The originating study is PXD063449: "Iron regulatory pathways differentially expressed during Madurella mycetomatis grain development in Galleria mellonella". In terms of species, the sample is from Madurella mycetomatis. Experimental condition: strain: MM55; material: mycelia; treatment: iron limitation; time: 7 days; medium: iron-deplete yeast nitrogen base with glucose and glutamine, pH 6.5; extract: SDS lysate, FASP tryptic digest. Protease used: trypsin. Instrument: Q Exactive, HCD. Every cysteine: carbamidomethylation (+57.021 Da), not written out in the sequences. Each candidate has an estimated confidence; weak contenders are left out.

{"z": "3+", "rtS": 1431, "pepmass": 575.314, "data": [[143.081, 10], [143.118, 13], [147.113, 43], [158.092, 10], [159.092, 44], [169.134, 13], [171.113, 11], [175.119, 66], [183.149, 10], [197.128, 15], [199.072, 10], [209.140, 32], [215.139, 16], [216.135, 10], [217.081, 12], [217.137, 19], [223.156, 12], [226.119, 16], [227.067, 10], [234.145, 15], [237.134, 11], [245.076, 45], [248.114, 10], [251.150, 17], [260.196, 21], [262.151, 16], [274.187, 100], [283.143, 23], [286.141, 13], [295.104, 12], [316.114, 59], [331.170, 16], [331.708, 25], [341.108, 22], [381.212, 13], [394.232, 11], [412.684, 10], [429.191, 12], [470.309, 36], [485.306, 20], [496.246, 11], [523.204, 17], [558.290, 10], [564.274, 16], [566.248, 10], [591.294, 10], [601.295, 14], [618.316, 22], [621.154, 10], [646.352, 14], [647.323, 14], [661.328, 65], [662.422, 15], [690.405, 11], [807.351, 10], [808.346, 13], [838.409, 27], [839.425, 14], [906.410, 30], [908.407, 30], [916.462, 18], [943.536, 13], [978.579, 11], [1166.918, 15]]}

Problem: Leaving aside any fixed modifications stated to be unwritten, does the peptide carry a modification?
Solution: No, nothing to report.

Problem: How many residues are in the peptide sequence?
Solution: 16 residues long.

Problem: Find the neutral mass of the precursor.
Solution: (m/z − 1.00728) × 3 = 1722.920 Da.

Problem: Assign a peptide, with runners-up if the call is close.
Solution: HVSRPIPVGYSAADVR, probability 99%

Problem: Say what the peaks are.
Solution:
y1-NH3 158.092
y1 175.119
a2 209.140
b2 237.134
y2 274.187
ADV internal 286.141
b7(2+) 394.232
y6-NH3 601.295
y6 618.316
b6 690.405
y8 838.409

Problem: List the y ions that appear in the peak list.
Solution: y1, y2, y6 and y8.

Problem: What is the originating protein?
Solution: 1,3-beta-glucanosyltransferase (MMYC01_202377, A0A175W8B6), residues 187 to 202.